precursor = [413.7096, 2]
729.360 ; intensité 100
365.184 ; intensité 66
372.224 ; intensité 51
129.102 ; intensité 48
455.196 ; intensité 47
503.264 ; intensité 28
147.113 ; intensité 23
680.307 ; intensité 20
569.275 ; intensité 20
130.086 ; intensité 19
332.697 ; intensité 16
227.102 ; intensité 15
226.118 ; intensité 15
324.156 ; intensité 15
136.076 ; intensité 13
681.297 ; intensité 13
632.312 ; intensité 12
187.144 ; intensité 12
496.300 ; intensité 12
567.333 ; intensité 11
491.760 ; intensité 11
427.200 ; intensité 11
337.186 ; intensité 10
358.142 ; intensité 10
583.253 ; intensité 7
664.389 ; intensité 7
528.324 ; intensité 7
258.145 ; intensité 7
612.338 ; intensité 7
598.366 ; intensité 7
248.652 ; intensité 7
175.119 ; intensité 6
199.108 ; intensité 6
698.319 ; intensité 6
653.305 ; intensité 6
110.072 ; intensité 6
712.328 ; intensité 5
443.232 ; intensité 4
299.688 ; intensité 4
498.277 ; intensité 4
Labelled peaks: 147.113 (y1), 372.224 (y3), 503.264 (y4), 632.312 (y5), 729.360 (y6), 365.184 (y6++), 324.156 (b3), 455.196 (b4), 680.307 (b6), 129.102 (y1-H2O), 130.086 (y1-NH3), 258.145 (y2-NH3), 712.328 (y6-NH3), 427.200 (a4), 199.108 (internal PE-CO), 226.118 (internal PQ), 227.102 (internal PE), 358.142 (internal PEM), 583.253 (internal PEMPQ)
Top candidate: PPEMPQK [99%]
Formula: C36H59N9O11S
Calculated monoisotopic mass: 825.4055 Da
Intensity explained: 73%
Bonds covered: 5 of 6
Source protein: Forkhead box protein R2 (FOXR2, Q6PJQ5)
Species: Homo sapiens
Order taken from the database: P5-Q6

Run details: This sample is of Homo sapiens origin. Cleaved with trypsin. The experiment used HCD for fragmentation.